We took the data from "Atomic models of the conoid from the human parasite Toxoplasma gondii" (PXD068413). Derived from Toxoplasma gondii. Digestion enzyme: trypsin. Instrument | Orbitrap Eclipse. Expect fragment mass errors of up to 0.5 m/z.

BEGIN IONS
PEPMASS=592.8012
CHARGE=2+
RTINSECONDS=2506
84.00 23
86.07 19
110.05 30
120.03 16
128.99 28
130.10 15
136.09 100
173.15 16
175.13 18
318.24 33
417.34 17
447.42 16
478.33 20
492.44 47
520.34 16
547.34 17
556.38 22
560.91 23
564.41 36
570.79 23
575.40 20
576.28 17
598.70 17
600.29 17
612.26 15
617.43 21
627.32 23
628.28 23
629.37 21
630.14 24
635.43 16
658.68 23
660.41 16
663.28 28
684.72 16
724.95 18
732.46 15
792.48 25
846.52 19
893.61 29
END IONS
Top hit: AGYTEVFVNGK (99%)
Formula: C54H81N13O17
Cleavages seen: 7 of 10
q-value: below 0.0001
Protein match: Micronemal protein 8 (MIC8, Q9BIM7)
Organism: Toxoplasma gondii
Measured neutral mass: 1183.588 Da
Annotated peaks: 120.03: immonium F, 128.99: b2, 136.09: immonium Y, 318.24: y3, 417.34: y4, 447.42: y8^2+, 547.34: y5-17, 564.41: y5, 663.28: y6, 792.48: y7, 893.61: y8